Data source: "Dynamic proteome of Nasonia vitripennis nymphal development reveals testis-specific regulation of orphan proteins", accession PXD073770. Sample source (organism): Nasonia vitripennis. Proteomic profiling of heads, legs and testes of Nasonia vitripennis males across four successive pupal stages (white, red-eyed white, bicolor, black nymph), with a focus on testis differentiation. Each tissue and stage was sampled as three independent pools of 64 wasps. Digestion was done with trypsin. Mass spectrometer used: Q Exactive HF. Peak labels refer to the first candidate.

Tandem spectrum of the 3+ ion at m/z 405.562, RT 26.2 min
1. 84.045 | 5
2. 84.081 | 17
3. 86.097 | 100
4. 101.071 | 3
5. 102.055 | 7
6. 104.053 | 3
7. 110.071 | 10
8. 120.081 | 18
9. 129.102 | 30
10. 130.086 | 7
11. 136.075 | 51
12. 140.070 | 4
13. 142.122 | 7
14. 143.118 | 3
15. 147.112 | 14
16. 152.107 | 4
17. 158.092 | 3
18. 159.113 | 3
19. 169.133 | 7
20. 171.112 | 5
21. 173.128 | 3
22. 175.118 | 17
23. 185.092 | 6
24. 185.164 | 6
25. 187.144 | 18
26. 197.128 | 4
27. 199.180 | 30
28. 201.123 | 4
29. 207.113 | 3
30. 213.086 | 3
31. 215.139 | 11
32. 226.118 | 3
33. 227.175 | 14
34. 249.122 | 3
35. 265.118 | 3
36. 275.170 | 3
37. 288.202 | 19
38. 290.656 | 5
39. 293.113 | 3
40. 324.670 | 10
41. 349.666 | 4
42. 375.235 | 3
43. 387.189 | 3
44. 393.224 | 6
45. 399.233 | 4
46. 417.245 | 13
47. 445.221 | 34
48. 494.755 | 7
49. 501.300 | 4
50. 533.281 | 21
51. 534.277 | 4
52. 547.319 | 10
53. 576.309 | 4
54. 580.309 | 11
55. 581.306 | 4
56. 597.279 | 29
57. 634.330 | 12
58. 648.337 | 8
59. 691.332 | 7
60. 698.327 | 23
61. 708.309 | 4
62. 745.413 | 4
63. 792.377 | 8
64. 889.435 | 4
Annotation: y1 147.11; y5 576.31; y6 691.33; y7 792.38; y8 889.44; y8 2+ 445.22; y9 2+ 494.76; b2 227.18; y1-H2O 129.10; y1-NH3 130.09; a2 199.18; imm. E-H2O 84.05; imm. K-NH3 84.08; imm. L/I 86.10; imm. E 102.06
Top candidate: LIVPTDSEGRK
Estimated probability: 0.99
Other candidates: none
Monoisotopic mass: 1213.6667 Da; Matched intensity: 42%; Source protein: Choline transporter-like protein (A0A7M7LJ67); Observed mass: 1213.664 Da; Residues whose order the peaks leave open: S7-R10